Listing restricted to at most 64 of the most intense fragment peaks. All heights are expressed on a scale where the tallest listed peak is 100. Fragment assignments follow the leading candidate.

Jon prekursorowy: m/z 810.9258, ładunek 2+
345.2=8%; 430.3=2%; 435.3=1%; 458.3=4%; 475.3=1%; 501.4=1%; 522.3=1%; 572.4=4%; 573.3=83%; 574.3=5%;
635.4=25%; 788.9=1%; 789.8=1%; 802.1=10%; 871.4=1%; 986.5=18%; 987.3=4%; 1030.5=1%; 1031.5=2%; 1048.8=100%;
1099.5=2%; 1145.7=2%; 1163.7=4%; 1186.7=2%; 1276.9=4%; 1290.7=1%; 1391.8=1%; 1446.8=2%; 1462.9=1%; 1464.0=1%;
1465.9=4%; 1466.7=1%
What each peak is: 345.2 b1+, 430.3 a2+, 435.3 y3+, 458.3 b2+, 522.3 y4+, 573.3 b3+, 574.3 b3+ isotope, 635.4 y5+, 802.1 precursor-H2O++, 871.4 b6+, 986.5 b7+, 987.3 b7+ isotope, 1031.5 y9-NH3+, 1048.8 y9+, 1099.5 b8+, 1163.7 y10+, 1186.7 b9+, 1276.9 y11+, 1446.8 b11+
Rank 1: (tmt)-DLDPSNDLSFLR (very high)
Modified residues: a TMT 6/10/11-plex tag on the N-terminus
Formula: C68[13C]4H114N17[15N]O24
Calculated mass: 1619.8358 Da
Mass error: +0.8 ppm
Observed mass: 1619.837 Da
Residues whose order the peaks leave open: P4-N6, F10-L11

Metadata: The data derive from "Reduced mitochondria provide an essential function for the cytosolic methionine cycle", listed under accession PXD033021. The analysed material came from Paratrimastix pyriformis. Recorded for this sample: material: cells; tmt channels: differential centrifugation subcellular fractions (LOPIT). The protease here was trypsin. Recorded with CID fragmentation (instrument: Orbitrap Fusion). MS2 resolution: low (0.5 m/z tolerance).